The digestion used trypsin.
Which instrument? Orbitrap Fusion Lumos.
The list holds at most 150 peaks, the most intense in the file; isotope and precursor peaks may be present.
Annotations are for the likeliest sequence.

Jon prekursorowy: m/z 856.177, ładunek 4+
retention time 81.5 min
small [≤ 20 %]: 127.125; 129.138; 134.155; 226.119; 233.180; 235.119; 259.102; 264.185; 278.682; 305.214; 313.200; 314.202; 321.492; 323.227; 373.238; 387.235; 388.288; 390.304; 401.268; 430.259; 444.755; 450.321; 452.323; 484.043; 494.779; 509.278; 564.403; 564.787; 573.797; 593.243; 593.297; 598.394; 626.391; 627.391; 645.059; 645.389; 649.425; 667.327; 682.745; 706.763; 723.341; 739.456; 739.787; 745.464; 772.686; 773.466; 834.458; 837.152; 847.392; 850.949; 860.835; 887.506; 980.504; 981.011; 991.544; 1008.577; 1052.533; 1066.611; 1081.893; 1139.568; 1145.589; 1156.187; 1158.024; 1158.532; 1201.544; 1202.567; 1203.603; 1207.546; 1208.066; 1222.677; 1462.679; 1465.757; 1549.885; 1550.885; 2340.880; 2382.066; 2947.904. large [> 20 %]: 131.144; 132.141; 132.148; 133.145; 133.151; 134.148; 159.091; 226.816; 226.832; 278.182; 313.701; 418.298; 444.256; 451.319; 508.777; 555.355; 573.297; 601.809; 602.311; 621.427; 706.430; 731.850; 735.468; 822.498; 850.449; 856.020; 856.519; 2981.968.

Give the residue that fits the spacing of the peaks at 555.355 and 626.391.
The residue mass of alanine (A) is 71.037, which matches the gap of 71.036.

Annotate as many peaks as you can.
- reporter ion, 127.125
- reporter ion, 129.138
- reporter ion, 131.144
- reporter ion, 132.141
- reporter ion, 132.148
- reporter ion, 133.145
- reporter ion, 133.151
- reporter ion, 134.148
- reporter ion, 134.155
- imm. W, 159.091
- int. PH, 235.119
- int. SNG, 259.102
- b2^2, 278.182
- b2^2 isotope, 278.682
- cleaved tag, 305.214
- b3^2, 313.701
- b3^2 isotope, 314.202
- b4^2, 387.235
- a1, 390.304
- b1, 418.298
- b5^2, 444.256
- b5^2 isotope, 444.755
- y1, 451.319
- y1 isotope, 452.323
- b6^2, 508.777
- b6^2 isotope, 509.278
- b2, 555.355
- y2, 564.403
- b7-NH3^2, 564.787
- b7^2, 573.297
- b7^2 isotope, 573.797
- int. PHGWD, 593.243
- b8-NH3^2, 593.297
- a3, 598.394
- b8^2, 601.809
- b8^2 isotope, 602.311
- y3, 621.427
- b3, 626.391
- b3 isotope, 627.391
- b9^2, 667.327
- b10-NH3^2, 723.341
- b10^2, 731.850
- y4, 735.468
- a4, 745.464
- b4, 773.466
- y5, 822.498
- y12^2, 850.449
- y12^2 isotope, 850.949
- b5, 887.506
- y14^2, 980.504
- y14^2 isotope, 981.011
- y6-NH3, 991.544
- y6, 1008.577
- b7, 1145.589
- b17^2, 1158.024
- b17^2 isotope, 1158.532
- y8, 1222.677
- b10, 1462.679

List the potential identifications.
#1 [TMTpro]-IHAFNEEGMEPYPHGWDVWSNGIK[TMTpro] (confidence 99%)

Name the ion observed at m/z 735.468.
The ion observed at m/z 735.468 is y4. It represents the last 4 residues (NGIK), charge 1+.

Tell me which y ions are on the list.
y1, y2, y3, y4, y5, y6, y8, y12 and y14.